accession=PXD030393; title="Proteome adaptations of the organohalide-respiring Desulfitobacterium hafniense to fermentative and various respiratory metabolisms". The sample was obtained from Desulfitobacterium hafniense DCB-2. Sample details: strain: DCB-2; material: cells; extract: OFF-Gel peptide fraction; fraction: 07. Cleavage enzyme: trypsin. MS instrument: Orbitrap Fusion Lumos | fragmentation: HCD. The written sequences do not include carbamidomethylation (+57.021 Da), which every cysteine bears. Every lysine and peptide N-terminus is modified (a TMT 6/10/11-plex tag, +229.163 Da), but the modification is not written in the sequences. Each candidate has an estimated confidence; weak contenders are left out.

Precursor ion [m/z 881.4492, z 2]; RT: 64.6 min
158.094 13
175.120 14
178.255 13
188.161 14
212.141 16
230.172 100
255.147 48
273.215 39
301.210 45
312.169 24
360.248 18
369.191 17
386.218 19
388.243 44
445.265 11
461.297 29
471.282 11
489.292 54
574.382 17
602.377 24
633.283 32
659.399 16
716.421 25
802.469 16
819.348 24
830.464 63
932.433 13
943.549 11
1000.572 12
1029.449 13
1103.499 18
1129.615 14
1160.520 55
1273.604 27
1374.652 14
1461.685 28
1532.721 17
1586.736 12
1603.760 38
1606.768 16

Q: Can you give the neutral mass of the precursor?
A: (m/z − 1.00728) × 2 = 1760.884 Da.

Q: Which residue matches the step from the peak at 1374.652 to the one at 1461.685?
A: For a gap of 87.033, the match is serine (S), with residue mass 87.032.

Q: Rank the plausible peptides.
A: ASTLGGNIGECSGGPR (confidence 0.99)

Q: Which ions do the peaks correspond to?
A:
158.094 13 y1-NH3
175.120 14 y1
178.255 13 ?
188.161 14 ?
212.141 16 ?
230.172 100 tag ion
255.147 48 y2-NH3
273.215 39 a1
301.210 45 b1
312.169 24 y3-NH3
360.248 18 a2
369.191 17 y4-NH3
386.218 19 y4
388.243 44 b2
445.265 11 ?
461.297 29 a3
471.282 11 b3-H2O
489.292 54 b3
574.382 17 a4
602.377 24 b4
633.283 32 y6
659.399 16 b5
716.421 25 b6
802.469 16 a7
819.348 24 y8
830.464 63 b7
932.433 13 y9
943.549 11 b8
1000.572 12 b9
1029.449 13 y10-NH3
1103.499 18 y11
1129.615 14 b10
1160.520 55 y12
1273.604 27 y13
1374.652 14 y14
1461.685 28 y15
1532.721 17 ?
1586.736 12 ?
1603.760 38 ?
1606.768 16 ?

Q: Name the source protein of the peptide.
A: D-lactate dehydrogenase (Cytochrome) (Dhaf_4382, B8FVI5), residues 137 to 152.

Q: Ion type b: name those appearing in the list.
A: b1, b2, b3, b4, b5, b6, b7, b8, b9 and b10.

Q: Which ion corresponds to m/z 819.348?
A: The ion y8 gives the peak at m/z 819.348; it corresponds to the last 8 residues (GECSGGPR), charge 1+.

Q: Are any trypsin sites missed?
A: No.